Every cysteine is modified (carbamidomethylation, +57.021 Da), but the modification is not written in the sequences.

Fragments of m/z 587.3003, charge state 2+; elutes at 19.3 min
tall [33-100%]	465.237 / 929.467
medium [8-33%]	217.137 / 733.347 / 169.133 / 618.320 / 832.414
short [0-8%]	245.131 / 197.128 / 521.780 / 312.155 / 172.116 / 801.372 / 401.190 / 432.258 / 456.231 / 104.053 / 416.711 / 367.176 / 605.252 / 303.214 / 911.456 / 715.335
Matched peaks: y2 at 303.214; y3 at 432.258; y5 at 618.320; y6 at 733.347; y6++ at 367.176; y7 at 832.414; y7++ at 416.711; y8 at 929.467; y8++ at 465.237; y9++ at 521.780; b2 at 245.131; y6-H2O at 715.335; y8-H2O at 911.456; y8-H2O++ at 456.231; a2 at 217.137; int. PV-CO at 169.133; int. PV at 197.128; int. PVD at 312.155; immonium M at 104.053
Proposed peptides:
  MLPVDGEERK - 0.99
PTMs: none
Calculated mass: 1172.5860 Da
Precursor error: +0.1 ppm
Share of listed intensity explained: 95%
Bonds covered: 7 of 9
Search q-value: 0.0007
Observed mass: 1172.586 Da
Order taken from the database: G6-E7, R9-K10

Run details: Sample conditions: run type: standard; material: synthetic tryptic peptide pool. The instrument in this experiment was Orbitrap Fusion ETD; ions were fragmented by HCD. The peptides are synthetic standards.